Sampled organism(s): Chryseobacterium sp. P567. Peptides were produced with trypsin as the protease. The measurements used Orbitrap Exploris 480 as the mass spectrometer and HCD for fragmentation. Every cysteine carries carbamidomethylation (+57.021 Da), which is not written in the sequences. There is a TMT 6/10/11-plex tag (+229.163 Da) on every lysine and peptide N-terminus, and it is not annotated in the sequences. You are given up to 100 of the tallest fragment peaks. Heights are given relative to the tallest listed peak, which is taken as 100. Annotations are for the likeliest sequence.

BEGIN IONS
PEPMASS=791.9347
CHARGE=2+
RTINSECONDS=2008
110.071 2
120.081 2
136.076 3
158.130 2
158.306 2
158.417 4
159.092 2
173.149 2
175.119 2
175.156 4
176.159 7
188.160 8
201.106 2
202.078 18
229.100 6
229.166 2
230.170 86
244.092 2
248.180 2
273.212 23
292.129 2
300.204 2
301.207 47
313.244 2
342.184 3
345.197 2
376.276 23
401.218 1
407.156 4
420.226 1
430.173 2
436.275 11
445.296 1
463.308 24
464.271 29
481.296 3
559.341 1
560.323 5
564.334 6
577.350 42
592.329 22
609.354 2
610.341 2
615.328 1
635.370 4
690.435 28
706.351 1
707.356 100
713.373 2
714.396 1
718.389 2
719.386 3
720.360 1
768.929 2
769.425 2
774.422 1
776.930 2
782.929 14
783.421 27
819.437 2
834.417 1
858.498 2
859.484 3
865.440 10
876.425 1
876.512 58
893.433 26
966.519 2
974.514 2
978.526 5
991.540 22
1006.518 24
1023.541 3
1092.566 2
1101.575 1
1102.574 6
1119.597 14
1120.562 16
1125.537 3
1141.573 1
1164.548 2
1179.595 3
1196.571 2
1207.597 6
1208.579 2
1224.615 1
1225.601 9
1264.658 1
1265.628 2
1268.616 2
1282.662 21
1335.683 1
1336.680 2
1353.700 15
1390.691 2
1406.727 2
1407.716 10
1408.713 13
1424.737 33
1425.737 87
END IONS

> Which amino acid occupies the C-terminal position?
Lysine, K.

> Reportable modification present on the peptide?
None.

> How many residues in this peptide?
9 residues.

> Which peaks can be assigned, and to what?
376.276 = y1 +K; 463.308 = y2 +S; 577.350 = y3 +N; 690.435 = y4 +L; 876.512 = y5 +W; 991.540 = y6 +D; 1119.597 = y7 +Q; 1282.662 = y8 +Y; 301.207 = b1 +A; 464.271 = b2 +Y; 592.329 = b3 +Q; 707.356 = b4 +D; 893.433 = b5 +W; 1006.518 = b6 +L; 1120.562 = b7 +N; 1207.597 = b8 +S; 445.296 = y2-H2O; 559.341 = y3-H2O; 560.323 = y3-NH3; 858.498 = y5-H2O; 859.484 = y5-NH3; 974.514 = y6-NH3; 1264.658 = y8-H2O; 1265.628 = y8-NH3; 273.212 = a1; 436.275 = a2; 564.334 = a3; 865.440 = a5; 978.526 = a6; 1092.566 = a7; 1179.595 = a8; 782.929 = parent-H2O²⁺; 783.421 = parent-NH3²⁺; 244.092 = internal-QD; 292.129 = internal-YQ; 407.156 = internal-YQD; 430.173 = internal-QDW; 136.076 = immonium Y; 159.092 = immonium W; 230.170 = intact tag

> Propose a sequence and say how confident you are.
AYQDWLNSK
Match probability: 99%